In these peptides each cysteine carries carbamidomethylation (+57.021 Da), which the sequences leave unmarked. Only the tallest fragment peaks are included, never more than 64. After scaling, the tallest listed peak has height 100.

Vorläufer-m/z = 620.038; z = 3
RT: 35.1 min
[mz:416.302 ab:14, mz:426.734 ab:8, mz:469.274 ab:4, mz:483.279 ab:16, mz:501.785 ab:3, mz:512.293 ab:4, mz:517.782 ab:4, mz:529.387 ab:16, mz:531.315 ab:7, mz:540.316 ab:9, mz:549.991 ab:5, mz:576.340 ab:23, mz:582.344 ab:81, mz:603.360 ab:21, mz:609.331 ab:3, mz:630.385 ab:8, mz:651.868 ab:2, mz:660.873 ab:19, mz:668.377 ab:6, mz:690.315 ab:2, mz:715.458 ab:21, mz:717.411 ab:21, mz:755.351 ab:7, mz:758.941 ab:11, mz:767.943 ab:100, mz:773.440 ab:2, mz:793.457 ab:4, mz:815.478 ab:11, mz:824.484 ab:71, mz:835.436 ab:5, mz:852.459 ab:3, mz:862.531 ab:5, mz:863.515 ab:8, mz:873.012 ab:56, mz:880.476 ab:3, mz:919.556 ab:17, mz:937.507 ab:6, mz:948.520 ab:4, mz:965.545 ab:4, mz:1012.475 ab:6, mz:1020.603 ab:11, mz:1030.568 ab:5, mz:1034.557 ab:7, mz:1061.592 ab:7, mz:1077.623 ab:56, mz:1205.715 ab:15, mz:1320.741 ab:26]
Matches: {"IPLTLDKGTGFWILKR": 0.99}
Modifications: none
Order not fixed by the main ion series: L14-R16
Annotation:
[mz:416.302 ab:14 (y3), mz:426.734 ab:8 (none), mz:469.274 ab:4 (none), mz:483.279 ab:16 (none), mz:501.785 ab:3 (none), mz:512.293 ab:4 (y13(3+)), mz:517.782 ab:4 (none), mz:529.387 ab:16 (y4), mz:531.315 ab:7 (none), mz:540.316 ab:9 (none), mz:549.991 ab:5 (y14(3+)), mz:576.340 ab:23 (none), mz:582.344 ab:81 (y15(3+)), mz:603.360 ab:21 (y10(2+)), mz:609.331 ab:3 (none), mz:630.385 ab:8 (none), mz:651.868 ab:2 (y11-H2O(2+)), mz:660.873 ab:19 (y11(2+)), mz:668.377 ab:6 (none), mz:690.315 ab:2 (none), mz:715.458 ab:21 (y5), mz:717.411 ab:21 (y12(2+)), mz:755.351 ab:7 (none), mz:758.941 ab:11 (y13-H2O(2+)), mz:767.943 ab:100 (y13(2+)), mz:773.440 ab:2 (none), mz:793.457 ab:4 (none), mz:815.478 ab:11 (y14-H2O(2+)), mz:824.484 ab:71 (y14(2+)), mz:835.436 ab:5 (none), mz:852.459 ab:3 (none), mz:862.531 ab:5 (y6), mz:863.515 ab:8 (none), mz:873.012 ab:56 (y15(2+)), mz:880.476 ab:3 (none), mz:919.556 ab:17 (y7), mz:937.507 ab:6 (none), mz:948.520 ab:4 (none), mz:965.545 ab:4 (none), mz:1012.475 ab:6 (none), mz:1020.603 ab:11 (y8), mz:1030.568 ab:5 (none), mz:1034.557 ab:7 (none), mz:1061.592 ab:7 (none), mz:1077.623 ab:56 (y9), mz:1205.715 ab:15 (y10), mz:1320.741 ab:26 (y11)]

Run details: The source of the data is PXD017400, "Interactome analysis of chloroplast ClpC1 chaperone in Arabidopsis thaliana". Sample source (organism): Arabidopsis thaliana. Recorded for this sample: material: rosette leaf, StrepTactin affinity eluate. Cleaved with trypsin. Recorded on Q Exactive.